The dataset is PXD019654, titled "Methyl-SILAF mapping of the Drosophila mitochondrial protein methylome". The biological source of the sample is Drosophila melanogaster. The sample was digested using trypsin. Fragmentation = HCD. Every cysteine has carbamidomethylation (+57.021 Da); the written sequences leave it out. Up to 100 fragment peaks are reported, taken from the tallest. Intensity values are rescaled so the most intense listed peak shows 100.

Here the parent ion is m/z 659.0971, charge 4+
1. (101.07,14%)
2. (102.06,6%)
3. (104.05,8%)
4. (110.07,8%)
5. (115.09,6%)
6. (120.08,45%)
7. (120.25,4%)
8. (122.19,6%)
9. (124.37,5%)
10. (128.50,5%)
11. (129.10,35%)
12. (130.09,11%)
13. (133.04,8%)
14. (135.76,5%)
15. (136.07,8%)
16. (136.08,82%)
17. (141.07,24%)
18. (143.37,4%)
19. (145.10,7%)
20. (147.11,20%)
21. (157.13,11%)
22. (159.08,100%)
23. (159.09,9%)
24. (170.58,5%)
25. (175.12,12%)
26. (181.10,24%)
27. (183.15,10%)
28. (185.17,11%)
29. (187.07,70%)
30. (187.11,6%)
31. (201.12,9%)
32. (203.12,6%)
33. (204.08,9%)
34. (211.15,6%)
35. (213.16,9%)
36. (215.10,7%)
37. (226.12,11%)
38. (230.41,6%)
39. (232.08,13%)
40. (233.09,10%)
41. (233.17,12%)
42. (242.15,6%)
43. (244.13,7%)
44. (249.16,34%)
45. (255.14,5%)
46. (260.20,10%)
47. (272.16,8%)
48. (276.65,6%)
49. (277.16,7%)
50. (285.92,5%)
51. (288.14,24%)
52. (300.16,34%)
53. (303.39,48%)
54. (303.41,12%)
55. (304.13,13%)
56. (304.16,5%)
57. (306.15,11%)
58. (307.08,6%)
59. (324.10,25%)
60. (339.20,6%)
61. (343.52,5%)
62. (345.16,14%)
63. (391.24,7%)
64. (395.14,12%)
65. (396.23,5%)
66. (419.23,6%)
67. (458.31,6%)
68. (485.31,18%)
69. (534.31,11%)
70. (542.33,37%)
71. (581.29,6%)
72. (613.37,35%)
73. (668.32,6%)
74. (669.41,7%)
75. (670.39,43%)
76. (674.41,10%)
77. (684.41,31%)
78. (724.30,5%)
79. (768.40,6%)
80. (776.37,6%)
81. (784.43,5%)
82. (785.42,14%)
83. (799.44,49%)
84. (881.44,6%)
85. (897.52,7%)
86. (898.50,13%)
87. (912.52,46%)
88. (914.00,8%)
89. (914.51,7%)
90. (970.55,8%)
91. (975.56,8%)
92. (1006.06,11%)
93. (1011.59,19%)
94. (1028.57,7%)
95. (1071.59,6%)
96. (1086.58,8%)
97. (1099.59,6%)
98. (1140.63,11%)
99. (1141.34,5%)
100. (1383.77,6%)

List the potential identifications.
- DALYCALTDKVDKEVLDAAGPQLK	99%

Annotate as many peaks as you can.
147.11 -> y1; 260.20 -> y2; 485.31 -> y4; 542.33 -> y5; 613.37 -> y6; 684.41 -> y7; 799.44 -> y8; 912.52 -> y9; 1011.59 -> y10; 1140.63 -> y11; 1383.77 -> y13; 914.00 -> y17 2+; 970.55 -> y18 2+; 1006.06 -> y19 2+; 187.07 -> b2; 300.16 -> b3; 129.10 -> y1-H2O; 130.09 -> y1-NH3; 159.08 -> a2; 272.16 -> a3; 185.17 -> internal VL-CO; 187.11 -> internal VD-CO; 204.08 -> internal CA-CO; 213.16 -> internal VL; 215.10 -> internal VD; 226.12 -> internal PQ; 232.08 -> internal CA; 242.15 -> internal QL; 244.13 -> internal DK; 249.16 -> internal LY-CO; 277.16 -> internal LY; 324.10 -> internal YC; 339.20 -> internal PQL; 345.16 -> internal CAL; 395.14 -> internal YCA; 396.23 -> internal GPQL; 101.07 -> Q immonium; 102.06 -> E immonium; 133.04 -> C(cam) immonium; 136.08 -> Y immonium

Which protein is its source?
Glyoxylate reductase/hydroxypyruvate reductase (CG1236, Q8MR05), residues 87 to 110 (not unique: other genes encoding it, 1).

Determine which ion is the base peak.
m/z 159.08 is labelled a2, which refers to the first 2 residues (DA), charge 1+, minus CO.

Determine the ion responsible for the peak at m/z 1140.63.
The signal at m/z 1140.63 corresponds to y11, namely the last 11 residues (EVLDAAGPQLK), charge 1+.

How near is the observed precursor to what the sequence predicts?
A theoretical m/z of 659.0927 puts the error at +6.6 ppm.